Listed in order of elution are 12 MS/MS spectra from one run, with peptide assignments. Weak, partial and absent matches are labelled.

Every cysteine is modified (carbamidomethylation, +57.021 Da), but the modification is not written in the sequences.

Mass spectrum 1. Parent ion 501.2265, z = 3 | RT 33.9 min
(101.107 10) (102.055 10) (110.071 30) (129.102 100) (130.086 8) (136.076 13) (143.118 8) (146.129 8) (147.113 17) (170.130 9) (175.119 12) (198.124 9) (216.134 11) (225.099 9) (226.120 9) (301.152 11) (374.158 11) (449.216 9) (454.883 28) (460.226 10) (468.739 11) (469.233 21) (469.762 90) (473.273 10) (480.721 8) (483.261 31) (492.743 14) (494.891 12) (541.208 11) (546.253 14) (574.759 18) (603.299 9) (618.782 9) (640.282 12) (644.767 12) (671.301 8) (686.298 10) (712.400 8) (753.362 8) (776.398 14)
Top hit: no confident match

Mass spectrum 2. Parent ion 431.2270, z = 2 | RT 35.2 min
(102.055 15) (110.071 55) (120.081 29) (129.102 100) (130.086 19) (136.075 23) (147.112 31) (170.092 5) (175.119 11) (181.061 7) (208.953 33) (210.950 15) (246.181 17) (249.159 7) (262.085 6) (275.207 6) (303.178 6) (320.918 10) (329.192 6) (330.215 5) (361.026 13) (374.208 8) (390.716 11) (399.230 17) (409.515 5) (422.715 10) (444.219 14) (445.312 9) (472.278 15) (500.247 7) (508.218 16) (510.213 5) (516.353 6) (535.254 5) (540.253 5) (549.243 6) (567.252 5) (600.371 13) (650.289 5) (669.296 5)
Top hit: unidentified

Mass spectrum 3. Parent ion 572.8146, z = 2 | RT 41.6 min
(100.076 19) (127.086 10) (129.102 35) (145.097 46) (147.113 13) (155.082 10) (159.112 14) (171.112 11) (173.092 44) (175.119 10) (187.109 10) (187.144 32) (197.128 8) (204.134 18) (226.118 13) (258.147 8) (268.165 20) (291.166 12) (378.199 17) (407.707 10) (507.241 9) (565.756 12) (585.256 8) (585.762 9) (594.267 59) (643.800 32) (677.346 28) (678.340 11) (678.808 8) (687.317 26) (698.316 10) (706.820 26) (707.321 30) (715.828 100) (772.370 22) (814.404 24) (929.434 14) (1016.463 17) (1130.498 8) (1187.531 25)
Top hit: not identified
Some peaks fit a peptide that may have been co-isolated: ATIGSVGNSDHGLESSGK, charge 3, m/z 572.61; its peaks: 147.113 = y1; 173.092 = b2; 204.134 = y2; 291.166 = y3; 378.199 = y4; 507.241 = y5; 677.346 = y7; 814.404 = y8; 929.434 = y9; 1016.463 = y10; 1187.531 = y12

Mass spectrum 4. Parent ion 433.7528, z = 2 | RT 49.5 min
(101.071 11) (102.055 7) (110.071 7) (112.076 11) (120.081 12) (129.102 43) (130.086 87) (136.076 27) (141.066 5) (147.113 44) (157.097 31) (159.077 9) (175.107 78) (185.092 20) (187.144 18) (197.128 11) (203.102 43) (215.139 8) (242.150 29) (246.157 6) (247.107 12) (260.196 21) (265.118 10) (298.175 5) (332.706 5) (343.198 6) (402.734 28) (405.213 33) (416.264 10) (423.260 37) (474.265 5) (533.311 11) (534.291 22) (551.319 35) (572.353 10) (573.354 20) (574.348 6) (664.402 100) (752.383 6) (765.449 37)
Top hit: TTLQYLK (secure, 98%)
Bond coverage: 6 of 6
Interpreted peaks: 664.402 = y5; 130.086 = y1-NH3; 175.107 = a2; 147.113 = y1; 129.102 = y1-H2O; 203.102 = b2; 765.449 = y6; 423.260 = y3; 551.319 = y4; 405.213 = internal LQY; 242.150 = internal LQ; 136.076 = imm(Y); 534.291 = y4-NH3; 260.196 = y2; 185.092 = b2-H2O; 187.144 = internal TL-CO; 533.311 = y4-H2O; 197.128 = internal TL-H2O; 101.071 = imm(Q); 215.139 = internal TL; 343.198 = internal TLQ; 298.175 = b3-H2O; 332.706 = y5++

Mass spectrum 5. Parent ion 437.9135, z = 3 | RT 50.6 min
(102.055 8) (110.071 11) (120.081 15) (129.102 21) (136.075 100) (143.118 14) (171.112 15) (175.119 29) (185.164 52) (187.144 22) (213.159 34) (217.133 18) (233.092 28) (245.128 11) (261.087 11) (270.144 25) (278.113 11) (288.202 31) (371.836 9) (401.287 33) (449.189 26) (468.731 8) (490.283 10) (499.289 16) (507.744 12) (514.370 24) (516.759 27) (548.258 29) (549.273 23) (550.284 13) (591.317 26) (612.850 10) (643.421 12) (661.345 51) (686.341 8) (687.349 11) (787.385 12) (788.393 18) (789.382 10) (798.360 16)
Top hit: NSIETEIKLHK (uncertain, 40%); or DCKKEHIIIR (outside chance, 15%)
More than one sequence is compatible with the scan.
Interpreted peaks, taking the likeliest candidate: 129.102 = y1-H2O; 499.289 = y8++; 787.385 = b7; 110.071 = imm(H); 490.283 = y8-H2O++; 102.055 = imm(E)

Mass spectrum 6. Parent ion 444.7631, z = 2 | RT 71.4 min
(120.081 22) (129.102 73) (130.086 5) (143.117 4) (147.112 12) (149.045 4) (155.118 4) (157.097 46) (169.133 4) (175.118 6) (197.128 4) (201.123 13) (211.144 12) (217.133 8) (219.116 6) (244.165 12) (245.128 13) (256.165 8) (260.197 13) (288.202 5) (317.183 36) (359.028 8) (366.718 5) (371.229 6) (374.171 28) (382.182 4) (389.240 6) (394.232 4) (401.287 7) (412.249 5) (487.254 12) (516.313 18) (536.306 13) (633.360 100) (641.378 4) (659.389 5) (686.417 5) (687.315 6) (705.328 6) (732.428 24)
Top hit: GVVPFELK (probable, 95%)
Bond coverage: 6 of 7
Interpreted peaks: 633.360 = y5; 129.102 = a2; 157.097 = b2; 317.183 = y5++; 374.171 = internal PFE; 732.428 = y6; 120.081 = imm(F); 260.197 = y2; 245.128 = internal PF; 536.306 = y4; 487.254 = internal PFEL; 147.112 = y1; 256.165 = b3; 217.133 = internal PF-CO; 389.240 = y3; 371.229 = y3-H2O; 130.086 = y1-NH3; 366.718 = y6++; 197.128 = internal VP; 169.133 = internal VP-CO
Apparently also in the isolation window: ENRFTGLDLLR, charge 3, m/z 445.24; its peaks: 175.118 = y1; 288.202 = y2; 401.287 = y3; 516.313 = y4; 686.417 = y6; 705.328 = b6

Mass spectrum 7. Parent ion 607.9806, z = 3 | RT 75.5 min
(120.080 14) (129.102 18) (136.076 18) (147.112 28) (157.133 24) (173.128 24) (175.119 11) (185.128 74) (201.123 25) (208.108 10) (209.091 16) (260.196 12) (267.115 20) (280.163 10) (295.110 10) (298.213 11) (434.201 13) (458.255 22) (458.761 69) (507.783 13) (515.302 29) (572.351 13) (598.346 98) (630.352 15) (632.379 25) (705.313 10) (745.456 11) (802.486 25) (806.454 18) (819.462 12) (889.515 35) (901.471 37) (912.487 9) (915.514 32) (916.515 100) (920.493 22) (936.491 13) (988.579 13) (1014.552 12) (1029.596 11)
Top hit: unidentified

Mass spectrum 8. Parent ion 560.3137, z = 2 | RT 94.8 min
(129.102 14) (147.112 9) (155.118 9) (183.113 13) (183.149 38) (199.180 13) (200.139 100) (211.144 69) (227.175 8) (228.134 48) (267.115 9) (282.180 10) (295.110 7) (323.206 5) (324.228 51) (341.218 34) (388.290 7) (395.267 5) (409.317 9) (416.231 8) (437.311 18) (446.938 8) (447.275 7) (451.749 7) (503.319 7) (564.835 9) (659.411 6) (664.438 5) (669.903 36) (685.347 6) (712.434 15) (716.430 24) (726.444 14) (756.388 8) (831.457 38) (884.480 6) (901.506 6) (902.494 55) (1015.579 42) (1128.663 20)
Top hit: MYLPIVDLR (uncertain, 40%)
Interpreted peaks: 712.434 = y6; 267.115 = a2; 295.110 = b2

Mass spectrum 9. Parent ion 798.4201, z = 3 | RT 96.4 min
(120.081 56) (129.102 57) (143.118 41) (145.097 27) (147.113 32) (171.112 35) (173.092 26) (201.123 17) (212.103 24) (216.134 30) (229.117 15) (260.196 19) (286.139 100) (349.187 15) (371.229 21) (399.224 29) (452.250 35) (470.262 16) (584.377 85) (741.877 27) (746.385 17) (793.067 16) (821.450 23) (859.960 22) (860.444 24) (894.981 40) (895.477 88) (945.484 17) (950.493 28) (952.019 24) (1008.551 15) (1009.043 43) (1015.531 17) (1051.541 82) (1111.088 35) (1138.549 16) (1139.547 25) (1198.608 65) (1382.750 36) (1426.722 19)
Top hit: unknown

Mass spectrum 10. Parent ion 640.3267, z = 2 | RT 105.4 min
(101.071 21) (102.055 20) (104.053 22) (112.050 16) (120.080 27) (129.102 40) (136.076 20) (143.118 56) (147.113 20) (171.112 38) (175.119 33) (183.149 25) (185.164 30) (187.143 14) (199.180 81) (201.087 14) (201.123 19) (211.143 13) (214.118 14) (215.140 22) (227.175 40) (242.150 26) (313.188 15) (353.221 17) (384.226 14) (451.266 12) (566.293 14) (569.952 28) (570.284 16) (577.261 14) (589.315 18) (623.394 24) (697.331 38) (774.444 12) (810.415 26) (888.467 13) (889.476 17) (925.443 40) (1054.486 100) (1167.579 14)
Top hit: none found
Some peaks fit a peptide that may have been co-isolated: LLEDIMDYIR, charge 2, m/z 640.84; its peaks: 175.119 = y1; 227.175 = b2; 451.266 = y3; 566.293 = y4; 697.331 = y5; 810.415 = y6; 925.443 = y7; 1054.486 = y8

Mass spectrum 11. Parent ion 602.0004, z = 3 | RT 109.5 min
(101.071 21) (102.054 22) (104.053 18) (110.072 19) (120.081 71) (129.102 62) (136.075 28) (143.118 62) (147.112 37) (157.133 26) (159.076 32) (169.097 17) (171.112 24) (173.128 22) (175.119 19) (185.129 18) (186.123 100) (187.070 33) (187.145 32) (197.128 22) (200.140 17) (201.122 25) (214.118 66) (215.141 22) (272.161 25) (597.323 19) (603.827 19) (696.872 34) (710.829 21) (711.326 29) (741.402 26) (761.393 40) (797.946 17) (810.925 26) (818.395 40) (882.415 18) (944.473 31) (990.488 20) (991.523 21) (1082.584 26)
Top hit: no reliable match

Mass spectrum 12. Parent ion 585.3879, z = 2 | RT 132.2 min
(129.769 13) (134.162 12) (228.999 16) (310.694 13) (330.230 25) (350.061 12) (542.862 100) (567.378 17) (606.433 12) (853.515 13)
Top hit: IVQILSKQIK (outside chance, 25%)
Interpreted peaks: 567.378 = b5

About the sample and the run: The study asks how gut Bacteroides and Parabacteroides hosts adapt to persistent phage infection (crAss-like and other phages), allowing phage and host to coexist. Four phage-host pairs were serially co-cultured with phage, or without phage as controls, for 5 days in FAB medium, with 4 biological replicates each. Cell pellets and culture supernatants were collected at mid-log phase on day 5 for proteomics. The digestion used trypsin. Mass spectrometer Orbitrap Exploris 480, fragmentation HCD.